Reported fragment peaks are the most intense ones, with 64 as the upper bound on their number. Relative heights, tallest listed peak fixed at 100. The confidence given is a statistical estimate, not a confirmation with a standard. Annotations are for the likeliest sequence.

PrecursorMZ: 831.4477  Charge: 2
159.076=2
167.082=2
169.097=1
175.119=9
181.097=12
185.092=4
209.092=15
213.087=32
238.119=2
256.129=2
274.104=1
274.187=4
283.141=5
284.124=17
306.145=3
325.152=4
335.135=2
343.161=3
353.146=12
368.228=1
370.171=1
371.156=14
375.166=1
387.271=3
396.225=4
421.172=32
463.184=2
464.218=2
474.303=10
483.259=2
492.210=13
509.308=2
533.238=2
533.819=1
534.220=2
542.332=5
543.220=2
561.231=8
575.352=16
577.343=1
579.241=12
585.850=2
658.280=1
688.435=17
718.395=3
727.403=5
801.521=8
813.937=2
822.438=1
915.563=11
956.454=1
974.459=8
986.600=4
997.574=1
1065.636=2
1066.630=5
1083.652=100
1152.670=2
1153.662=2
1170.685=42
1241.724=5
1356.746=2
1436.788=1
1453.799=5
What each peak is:
175.12: y1 +R
274.19: y2 +V
387.27: y3 +L
474.30: y4 +S
575.35: y5 +T
688.44: y6 +L
801.52: y7 +L
915.56: y8 +N
986.60: y9 +A
1083.65: y10 +P
542.33: y10(2+)
1170.69: y11 +S
585.85: y11(2+)
1241.72: y12 +A
1356.75: y13 +D
1453.80: y14 +P
727.40: y14(2+)
209.09: b2 +[Gln->pyro-Glu]-QP
306.15: b3 +P
421.17: b4 +D
492.21: b5 +A
579.24: b6 +S
974.46: b10
1065.64: y10-18
1066.63: y10-17
533.82: y10-17(2+)
1152.67: y11-18
1153.66: y11-17
1436.79: y14-17
718.40: y14-18(2+)
561.23: b6-18
658.28: b7-18
956.45: b10-18
181.10: a2
822.44: p-18(2+)
159.08: internal AS
167.08: internal SP-18
169.10: internal PA
185.09: internal SP
213.09: internal PD
238.12: internal ASP-18
256.13: internal ASP
274.10: internal DAS
283.14: internal PAN
284.12: internal PDA
370.17: internal SPAN
371.16: internal PDAS
396.23: internal PANL
509.31: internal PANLL
Peptide: [Gln->pyro-Glu]-QPPDASPANLLTSLVR
Posterior probability: 99%
Modifications: cyclisation to pyroglutamate on the N-terminus
Measured neutral mass: 1660.881 Da

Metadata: Derived from Homo sapiens. Enzyme: trypsin. Spectra were acquired by HCD fragmentation.